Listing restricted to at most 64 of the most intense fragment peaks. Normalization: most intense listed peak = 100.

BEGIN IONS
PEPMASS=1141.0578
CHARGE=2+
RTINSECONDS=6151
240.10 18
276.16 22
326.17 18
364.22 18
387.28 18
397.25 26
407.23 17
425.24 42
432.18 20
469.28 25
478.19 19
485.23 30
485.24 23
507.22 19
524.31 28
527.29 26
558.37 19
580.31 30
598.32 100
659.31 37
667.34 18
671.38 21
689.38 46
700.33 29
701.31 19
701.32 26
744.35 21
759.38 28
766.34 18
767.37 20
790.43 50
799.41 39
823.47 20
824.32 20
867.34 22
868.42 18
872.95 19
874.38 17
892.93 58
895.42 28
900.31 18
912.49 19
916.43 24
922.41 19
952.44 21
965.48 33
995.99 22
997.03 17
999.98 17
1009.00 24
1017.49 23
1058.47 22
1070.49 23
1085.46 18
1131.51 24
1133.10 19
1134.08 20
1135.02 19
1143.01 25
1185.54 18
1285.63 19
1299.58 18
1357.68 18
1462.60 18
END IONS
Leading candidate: DVAQALSFEDQIC(+71.04)TPDLVVF (strong)
Elemental formula: C102H157N23O34S
Calculated mass: 2280.0984 Da
Error: +1.2 ppm
Matched intensity: 24%
Backbone bonds with an ion: 5 of 19
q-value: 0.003
Source protein: Adenylate kinase isoenzyme 5 (AK5, Q9Y6K8)
Species: Homo sapiens
Measured neutral mass: 2280.101 Da
Residues the ladder does not order: D1-A5, S7-C13, P15-L17, V18-F20
Labelled peaks: {"326.17": "PDL internal", "364.22": "y3+", "425.24": "PDLV internal", "485.23": "b5+", "580.31": "b6-H2O+", "598.32": "b6+", "667.34": "b7-H2O+", "689.38": "y6+", "790.43": "y7+", "1058.47": "b10-H2O+"}

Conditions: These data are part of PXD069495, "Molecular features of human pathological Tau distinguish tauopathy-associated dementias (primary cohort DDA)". The biological material was derived from Homo sapiens. Enzyme used for proteolysis: trypsin. Tandem mass spectra were obtained on timsTOF Pro.